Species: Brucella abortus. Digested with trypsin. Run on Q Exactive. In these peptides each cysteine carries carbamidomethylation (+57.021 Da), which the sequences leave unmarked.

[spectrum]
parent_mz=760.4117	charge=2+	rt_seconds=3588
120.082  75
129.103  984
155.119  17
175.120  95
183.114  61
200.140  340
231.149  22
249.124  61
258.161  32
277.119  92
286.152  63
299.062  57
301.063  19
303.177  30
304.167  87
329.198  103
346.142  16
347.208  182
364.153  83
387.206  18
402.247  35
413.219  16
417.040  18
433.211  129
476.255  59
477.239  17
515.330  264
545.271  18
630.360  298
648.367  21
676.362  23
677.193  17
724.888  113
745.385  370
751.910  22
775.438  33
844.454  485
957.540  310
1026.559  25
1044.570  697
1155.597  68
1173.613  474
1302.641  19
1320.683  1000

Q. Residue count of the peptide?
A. 13 residues in total.

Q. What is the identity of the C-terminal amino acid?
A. Arginine (R).

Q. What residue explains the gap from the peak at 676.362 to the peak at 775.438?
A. Observed 99.076, residue mass 99.068, matched to valine (V).

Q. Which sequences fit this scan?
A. AKFESLVDDLVQR
Reliability: 99%

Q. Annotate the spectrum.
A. [(1320.683, "y11"), (1044.570, "y9"), (844.454, "y7"), (1173.613, "y10"), (745.385, "y6"), (200.140, "b2"), (957.540, "y8"), (630.360, "y5"), (515.330, "y4"), (347.208, "b3"), (724.888, "y12^2"), (329.198, "b3-18"), (175.120, "y1"), (277.119, "FE internal"), (364.153, "FES internal"), (120.082, "F immonium"), (1155.597, "y10-18"), (286.152, "y2-17"), (183.114, "b2-17"), (249.124, "FE-28 internal"), (476.255, "b4"), (402.247, "y3"), (775.438, "b7"), (303.177, "y2"), (1026.559, "y9-18"), (676.362, "b6"), (545.271, "b5-18"), (346.142, "FES-18 internal")]

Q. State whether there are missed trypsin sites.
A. The enzyme failed to cut after K2, giving a count of 1.